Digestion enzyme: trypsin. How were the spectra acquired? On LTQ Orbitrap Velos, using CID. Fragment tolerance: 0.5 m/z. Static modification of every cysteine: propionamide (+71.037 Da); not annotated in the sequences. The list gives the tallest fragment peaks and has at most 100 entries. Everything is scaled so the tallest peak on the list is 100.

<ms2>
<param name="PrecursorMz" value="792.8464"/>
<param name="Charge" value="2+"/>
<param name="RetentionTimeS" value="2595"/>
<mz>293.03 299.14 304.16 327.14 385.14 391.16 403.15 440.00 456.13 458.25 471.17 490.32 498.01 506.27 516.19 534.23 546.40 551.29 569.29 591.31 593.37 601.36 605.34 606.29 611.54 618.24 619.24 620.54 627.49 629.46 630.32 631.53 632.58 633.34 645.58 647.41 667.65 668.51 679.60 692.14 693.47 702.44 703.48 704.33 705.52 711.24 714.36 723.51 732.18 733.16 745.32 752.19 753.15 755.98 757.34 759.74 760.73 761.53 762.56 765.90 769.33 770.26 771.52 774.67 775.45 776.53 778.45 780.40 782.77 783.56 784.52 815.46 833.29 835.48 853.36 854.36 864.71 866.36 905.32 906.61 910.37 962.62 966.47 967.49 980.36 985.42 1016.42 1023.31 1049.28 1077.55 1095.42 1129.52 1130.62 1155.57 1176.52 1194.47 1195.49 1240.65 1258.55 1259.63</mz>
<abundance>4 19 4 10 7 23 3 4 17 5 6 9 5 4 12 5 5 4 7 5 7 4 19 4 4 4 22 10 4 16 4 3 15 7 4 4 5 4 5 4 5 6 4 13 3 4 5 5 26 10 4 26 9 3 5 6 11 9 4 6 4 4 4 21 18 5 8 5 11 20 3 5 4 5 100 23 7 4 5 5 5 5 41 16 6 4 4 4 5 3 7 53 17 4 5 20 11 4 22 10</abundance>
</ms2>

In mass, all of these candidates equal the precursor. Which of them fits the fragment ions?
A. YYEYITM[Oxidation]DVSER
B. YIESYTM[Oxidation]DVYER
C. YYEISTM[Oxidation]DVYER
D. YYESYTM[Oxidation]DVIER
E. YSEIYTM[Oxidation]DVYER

A
Matched b and y ions: 19 for A, 4 for B, 10 for C, 11 for D and 5 for E.

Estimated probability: 0.99
Peak identities:
299.14	a2
304.16	y2
327.14	b2
391.16	y3
456.13	b3
490.32	y4
591.31	a4
605.34	y5
606.29	y5 M+1
619.24	b4
704.33	a5
714.36	b5-H2O
732.18	b5
733.16	b5 M+1
752.19	y6
753.15	y6 M+1
833.29	b6
853.36	y7
854.36	y7 M+1
966.47	y8
967.49	y8 M+1
980.36	b7
1095.42	b8
1129.52	y9
1130.62	y9 M+1
1176.52	b9-H2O
1194.47	b9
1195.49	b9 M+1
1258.55	y10
1259.63	y10 M+1